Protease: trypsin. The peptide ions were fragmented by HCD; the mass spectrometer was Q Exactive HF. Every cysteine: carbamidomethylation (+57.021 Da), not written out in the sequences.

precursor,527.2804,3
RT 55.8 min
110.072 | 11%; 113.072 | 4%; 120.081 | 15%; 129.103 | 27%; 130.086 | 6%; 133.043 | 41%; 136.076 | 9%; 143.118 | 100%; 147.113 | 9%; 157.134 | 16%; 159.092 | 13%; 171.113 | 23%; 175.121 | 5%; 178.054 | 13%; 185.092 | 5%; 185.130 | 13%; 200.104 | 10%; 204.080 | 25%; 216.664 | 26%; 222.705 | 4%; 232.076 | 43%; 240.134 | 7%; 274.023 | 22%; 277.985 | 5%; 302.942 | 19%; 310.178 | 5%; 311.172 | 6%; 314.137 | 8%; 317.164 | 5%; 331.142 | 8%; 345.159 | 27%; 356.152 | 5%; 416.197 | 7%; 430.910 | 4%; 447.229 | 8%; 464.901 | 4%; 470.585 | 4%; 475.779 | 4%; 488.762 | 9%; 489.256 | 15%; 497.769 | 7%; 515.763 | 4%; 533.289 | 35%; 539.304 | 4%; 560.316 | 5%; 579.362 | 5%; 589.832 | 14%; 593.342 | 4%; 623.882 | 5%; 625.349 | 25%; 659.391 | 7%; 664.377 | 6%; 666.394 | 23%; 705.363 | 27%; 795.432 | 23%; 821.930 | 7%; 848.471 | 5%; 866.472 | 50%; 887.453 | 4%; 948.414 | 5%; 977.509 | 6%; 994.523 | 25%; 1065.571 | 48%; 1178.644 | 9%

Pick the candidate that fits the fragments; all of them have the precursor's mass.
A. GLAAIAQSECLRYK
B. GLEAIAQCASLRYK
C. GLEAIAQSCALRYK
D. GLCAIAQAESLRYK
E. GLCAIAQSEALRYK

D

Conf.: very strong
Ion assignments:
  147.11 y1
  310.18 y2
  579.36 y4
  666.39 y5
  795.43 y6
  866.47 y7
  994.52 y8
  497.77 y8 2+
  1065.57 y9
  533.29 y9 2+
  1178.64 y10
  589.83 y10 2+
  625.35 y11 2+
  705.36 y12 2+
  171.11 b2
  331.14 b3
  129.10 y1-H2O
  130.09 y1-NH3
  848.47 y7-H2O
  977.51 y8-NH3
  488.76 y8-H2O 2+
  489.26 y8-NH3 2+
  143.12 a2
  157.13 internal-AI-CO
  185.13 internal-AI
  200.10 internal-AQ
  204.08 internal-CA-CO
  232.08 internal-CA
  345.16 internal-LCA
  416.20 internal-CAIA
  133.04 immonium C(cam)
  136.08 immonium Y